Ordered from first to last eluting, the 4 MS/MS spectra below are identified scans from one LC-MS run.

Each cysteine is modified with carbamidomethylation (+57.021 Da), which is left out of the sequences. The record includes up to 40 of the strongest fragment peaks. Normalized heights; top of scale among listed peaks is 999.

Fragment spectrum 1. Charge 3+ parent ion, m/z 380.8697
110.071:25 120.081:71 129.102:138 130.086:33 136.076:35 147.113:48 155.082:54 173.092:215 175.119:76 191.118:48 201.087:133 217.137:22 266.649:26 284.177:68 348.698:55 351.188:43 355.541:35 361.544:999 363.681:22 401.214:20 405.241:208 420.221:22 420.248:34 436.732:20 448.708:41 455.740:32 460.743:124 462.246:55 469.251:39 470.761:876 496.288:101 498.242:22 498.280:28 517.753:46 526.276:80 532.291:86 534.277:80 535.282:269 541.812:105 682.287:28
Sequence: AEMLEHVRR (near certain, 99%)
Modified residues: none; Theoretical neutral mass: 1139.5870 Da; Intensity explained: 46%
Peak assignments:
110.071 25 imm. H
120.081 71 ?
129.102 138 ?
130.086 33 ?
136.076 35 ?
147.113 48 ?
155.082 54 ?
173.092 215 a2
175.119 76 y1
191.118 48 ?
201.087 133 b2
217.137 22 ?
266.649 26 ?
284.177 68 y4²⁺
348.698 55 y5²⁺
351.188 43 ?
355.541 35 ?
361.544 999 ?
363.681 22 ?
401.214 20 ?
405.241 208 y6²⁺
420.221 22 ?
420.248 34 ?
436.732 20 ?
448.708 41 ?
455.740 32 ?
460.743 124 ?
462.246 55 y7-NH3²⁺
469.251 39 ?
470.761 876 y7²⁺
496.288 101 ?
498.242 22 ?
498.280 28 ?
517.753 46 ?
526.276 80 y8-H2O²⁺
532.291 86 ?
534.277 80 ?
535.282 269 y8²⁺
541.812 105 ?
682.287 28 ?

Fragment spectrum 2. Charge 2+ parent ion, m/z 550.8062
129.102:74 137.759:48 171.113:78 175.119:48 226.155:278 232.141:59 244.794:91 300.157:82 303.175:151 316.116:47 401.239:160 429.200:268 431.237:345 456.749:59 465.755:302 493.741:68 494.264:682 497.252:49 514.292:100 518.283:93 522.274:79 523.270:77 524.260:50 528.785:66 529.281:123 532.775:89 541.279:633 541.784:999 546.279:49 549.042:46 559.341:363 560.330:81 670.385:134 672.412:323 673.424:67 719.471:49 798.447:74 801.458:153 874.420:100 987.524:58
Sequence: IGEELKQAGR (near certain, 99%)
Modified residues: none; Theoretical neutral mass: 1099.5986 Da; Intensity explained: 51%
Peak assignments:
129.102 74 ?
137.759 48 ?
171.113 78 b2
175.119 48 y1
226.155 278 ?
232.141 59 y2
244.794 91 ?
300.157 82 b3
303.175 151 y3
316.116 47 internal GEE
401.239 160 y7²⁺
429.200 268 b4
431.237 345 y4
456.749 59 y8-H2O²⁺
465.755 302 y8²⁺
493.741 68 ?
494.264 682 y9²⁺
497.252 49 ?
514.292 100 ?
518.283 93 ?
522.274 79 ?
523.270 77 ?
524.260 50 ?
528.785 66 ?
529.281 123 ?
532.775 89 ?
541.279 633 ?
541.784 999 ?
546.279 49 ?
549.042 46 ?
559.341 363 y5
560.330 81 ?
670.385 134 b6
672.412 323 y6
673.424 67 ?
719.471 49 ?
798.447 74 b7
801.458 153 y7
874.420 100 ?
987.524 58 y9

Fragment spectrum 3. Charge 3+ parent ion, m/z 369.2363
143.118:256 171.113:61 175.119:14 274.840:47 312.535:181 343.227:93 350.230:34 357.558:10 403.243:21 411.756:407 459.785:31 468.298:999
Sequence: GIIHARALVR (very likely, 90%)
Modified residues: none; Theoretical neutral mass: 1104.6880 Da; Intensity explained: 100%
Peak assignments:
143.118 256 a2
171.113 61 b2
175.119 14 y1
274.840 47 y7³⁺
312.535 181 y8³⁺
343.227 93 y6²⁺
350.230 34 y9³⁺
357.558 10 ?
403.243 21 b4-H2O
411.756 407 y7²⁺
459.785 31 y8-NH3²⁺
468.298 999 y8²⁺

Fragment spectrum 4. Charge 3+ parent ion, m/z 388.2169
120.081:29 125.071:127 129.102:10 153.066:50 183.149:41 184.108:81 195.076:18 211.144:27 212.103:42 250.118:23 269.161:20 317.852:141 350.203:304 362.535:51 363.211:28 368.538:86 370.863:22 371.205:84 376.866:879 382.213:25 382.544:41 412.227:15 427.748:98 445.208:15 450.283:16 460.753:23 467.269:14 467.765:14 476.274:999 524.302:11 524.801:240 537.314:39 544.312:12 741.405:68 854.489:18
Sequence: NPPLGFSFRK (near certain, 99%)
Modified residues: none; Theoretical neutral mass: 1161.6295 Da; Intensity explained: 64%
Peak assignments:
120.081 29 imm. F
125.071 127 ?
129.102 10 y1-H2O
153.066 50 ?
183.149 41 internal PL-CO
184.108 81 a2
195.076 18 b2-NH3
211.144 27 internal PL
212.103 42 b2
250.118 23 ?
269.161 20 y4²⁺
317.852 141 y8³⁺
350.203 304 y9³⁺
362.535 51 ?
363.211 28 ?
368.538 86 ?
370.863 22 ?
371.205 84 y6²⁺
376.866 879 ?
382.213 25 p-H2O³⁺
382.544 41 p-NH3³⁺
412.227 15 ?
427.748 98 y7²⁺
445.208 15 ?
450.283 16 y3
460.753 23 ?
467.269 14 y8-H2O²⁺
467.765 14 y8-NH3²⁺
476.274 999 y8²⁺
524.302 11 ?
524.801 240 y9²⁺
537.314 39 y4
544.312 12 ?
741.405 68 y6
854.489 18 y7

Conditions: Sample conditions: run type: standard. The technique used to fragment the peptides was HCD. No biological sample was used; the peptides were synthesised.